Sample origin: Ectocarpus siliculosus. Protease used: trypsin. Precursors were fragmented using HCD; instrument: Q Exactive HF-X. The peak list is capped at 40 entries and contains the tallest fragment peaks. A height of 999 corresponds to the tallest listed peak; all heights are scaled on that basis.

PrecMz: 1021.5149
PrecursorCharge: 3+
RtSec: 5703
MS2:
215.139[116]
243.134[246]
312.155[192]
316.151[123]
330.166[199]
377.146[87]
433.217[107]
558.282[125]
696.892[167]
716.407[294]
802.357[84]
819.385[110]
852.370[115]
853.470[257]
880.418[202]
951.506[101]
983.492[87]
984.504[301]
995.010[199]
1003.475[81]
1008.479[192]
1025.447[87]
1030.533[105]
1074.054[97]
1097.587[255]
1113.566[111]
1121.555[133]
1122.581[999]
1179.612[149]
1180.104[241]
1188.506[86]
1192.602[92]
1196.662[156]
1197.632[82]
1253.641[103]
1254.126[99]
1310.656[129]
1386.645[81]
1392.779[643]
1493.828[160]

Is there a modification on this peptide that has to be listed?
None to report.

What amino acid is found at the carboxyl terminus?
Arginine (R).

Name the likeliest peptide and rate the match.
1. LESIDFNPSASSSSFTPVVIMHGLLGNSR [high]

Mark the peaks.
{"y22(2+)": 1122.581, "y13": 1392.779, "y9": 984.504, "y7": 716.407, "y8": 853.470, "y10": 1097.587, "b2": 243.134, "y23(2+) 13C": 1180.104, "b3": 330.166, "y19(2+)": 995.010, "b3-H2O": 312.155, "y13(2+)": 696.892, "y14": 1493.828, "y11": 1196.662, "y23(2+)": 1179.612, "y25(2+)": 1310.656, "b5": 558.282, "internal SID": 316.151, "a2": 215.139, "y22-H2O(2+)": 1113.566, "b7": 819.385, "y4": 433.217, "y20(2+)": 1030.533, "y18(2+)": 951.506, "y21(2+)": 1074.054, "internal DFN": 377.146, "b7-NH3": 802.357, "b9": 1003.475}